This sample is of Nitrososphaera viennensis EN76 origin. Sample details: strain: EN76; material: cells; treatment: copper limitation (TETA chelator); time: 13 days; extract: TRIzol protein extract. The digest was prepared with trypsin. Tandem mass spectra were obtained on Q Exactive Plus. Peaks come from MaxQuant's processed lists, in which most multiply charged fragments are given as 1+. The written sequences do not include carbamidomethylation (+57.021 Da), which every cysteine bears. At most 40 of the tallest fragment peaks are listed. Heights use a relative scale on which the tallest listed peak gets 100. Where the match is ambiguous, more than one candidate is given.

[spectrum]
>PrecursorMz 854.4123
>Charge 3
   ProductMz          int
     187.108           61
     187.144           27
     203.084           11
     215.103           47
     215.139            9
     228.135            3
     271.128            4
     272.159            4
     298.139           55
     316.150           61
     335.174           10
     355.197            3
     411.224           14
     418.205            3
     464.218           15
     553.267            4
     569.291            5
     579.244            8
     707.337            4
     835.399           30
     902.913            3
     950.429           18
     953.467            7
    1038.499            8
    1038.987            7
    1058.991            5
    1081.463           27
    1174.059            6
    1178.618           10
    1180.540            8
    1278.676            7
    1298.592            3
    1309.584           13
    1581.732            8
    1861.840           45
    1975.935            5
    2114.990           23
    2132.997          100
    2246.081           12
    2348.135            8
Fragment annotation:
y(3) +GMK	335.174
y(4) +E	464.218
y(5) +D	579.244
y(6) +K	707.337
y(8) +GA	835.399
y(8)^2	418.205
y(9) +D	950.429
y(10) +M	1081.463
y(11) +V	1180.540
y(12) +E	1309.584
y(17)^2	902.913
y(18) +G	1861.840
y(20)^2 +TI	1038.499
y(21) +G	2132.997
y(22) +I	2246.081
y(23)^2 +T	1174.059
b(2) +DV	215.103
b(3) +T	316.150
y(21)-H2O	2114.990
b(3)-H2O	298.139
b(4)-H2O	411.224
b(6)-H2O	569.291
a(2)	187.108
int(TI-CO)	187.144
int(TI)	215.139
int(TIG)	272.159
Top candidate: DVTIGTIGSHSALEVMDGAKDEGMK
Estimated confidence: confident
Alternatives: none
PTMs: none; Monoisotopic mass: 2560.2149 Da; Explained intensity: 88%; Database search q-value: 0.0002; Residues whose order the peaks leave open: D1-V2, T6-I7, S9-L13, G18-A19, G23-K25